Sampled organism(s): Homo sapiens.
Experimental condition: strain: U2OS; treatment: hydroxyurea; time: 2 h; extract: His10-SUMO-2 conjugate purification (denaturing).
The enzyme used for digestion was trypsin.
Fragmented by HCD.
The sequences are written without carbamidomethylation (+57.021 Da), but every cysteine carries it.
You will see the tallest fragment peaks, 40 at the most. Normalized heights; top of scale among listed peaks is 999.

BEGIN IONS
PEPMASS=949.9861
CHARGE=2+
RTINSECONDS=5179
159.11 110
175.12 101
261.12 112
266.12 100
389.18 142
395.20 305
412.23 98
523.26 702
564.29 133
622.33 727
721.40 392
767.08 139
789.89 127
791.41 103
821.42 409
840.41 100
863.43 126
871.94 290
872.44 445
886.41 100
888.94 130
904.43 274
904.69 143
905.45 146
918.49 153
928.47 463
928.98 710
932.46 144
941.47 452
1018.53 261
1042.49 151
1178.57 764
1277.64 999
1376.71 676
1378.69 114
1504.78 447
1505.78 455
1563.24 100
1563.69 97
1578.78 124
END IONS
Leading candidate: [Carbamyl]-LTHQVVCINNINFQR
Assignment confidence: secure, 99%
Other possibilities: none found
PTMs: carbamylation on the N-terminus
Molecular formula: C81H131N27O24S
Intensity explained: 71%
Bond coverage: 11 of 14
Protein match: Transcription initiation factor TFIID subunit 2 (TAF2, Q6P1X5)
Neutral mass: 1897.958 Da
Order taken from the database: N10-I11, N12-Q14
Peak annotations: 1277.64: y10 | 1178.57: y9 | 622.33: b5 | 523.26: b4 | 1376.71: y11 | 1505.78: y12 M+1 | 941.47: p-NH3 2+ | 1504.78: y12 | 872.44: y14 2+ M+1 | 821.42: y13 2+ | 721.40: b6 | 395.20: b3 | 871.94: y14 2+ | 1018.53: y8 | 905.45: y7 | 564.29: y4 | 789.89: b13-H2O 2+ | 1578.78: b13-H2O | 791.41: y6 | 175.12: y1 | 266.12: internal HQ